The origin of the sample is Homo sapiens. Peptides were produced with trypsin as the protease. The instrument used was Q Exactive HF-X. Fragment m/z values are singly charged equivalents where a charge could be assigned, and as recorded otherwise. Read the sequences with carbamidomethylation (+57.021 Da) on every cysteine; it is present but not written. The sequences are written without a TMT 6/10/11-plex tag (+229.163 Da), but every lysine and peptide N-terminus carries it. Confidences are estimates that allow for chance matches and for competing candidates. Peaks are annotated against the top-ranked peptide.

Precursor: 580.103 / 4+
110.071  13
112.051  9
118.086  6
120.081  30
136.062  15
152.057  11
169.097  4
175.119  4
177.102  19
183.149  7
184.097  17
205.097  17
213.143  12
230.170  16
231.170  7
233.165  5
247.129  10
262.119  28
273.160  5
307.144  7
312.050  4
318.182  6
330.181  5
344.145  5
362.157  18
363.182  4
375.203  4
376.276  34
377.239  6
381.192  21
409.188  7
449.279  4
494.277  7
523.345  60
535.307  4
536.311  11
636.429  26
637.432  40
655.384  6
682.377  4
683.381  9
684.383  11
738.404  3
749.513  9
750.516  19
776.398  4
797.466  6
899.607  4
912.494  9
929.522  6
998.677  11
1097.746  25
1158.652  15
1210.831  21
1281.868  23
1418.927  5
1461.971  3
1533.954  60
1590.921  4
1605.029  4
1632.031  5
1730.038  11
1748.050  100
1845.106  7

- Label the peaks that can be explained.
  118.086 y1 +V | 231.170 y2 +L | 899.607 b4 | 998.677 b5 +V | 1097.746 b6 +V | 1210.831 b7 +I | 1281.868 b8 +A | 1418.927 b9 +H | 1533.954 b10 +D | 1748.050 b12 +VD | 1845.106 b13 +P | 1730.038 b12-H2O | 110.071 immonium H | 230.170 intact tag

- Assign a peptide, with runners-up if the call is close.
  {"KAQLVVIAHDVDPIELV": "99%"}

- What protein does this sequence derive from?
  Large ribosomal subunit protein eL8 (RPL7A, P62424), residues 151 to 167.

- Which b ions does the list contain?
  b4, b5, b6, b7, b8, b9, b10, b12 and b13.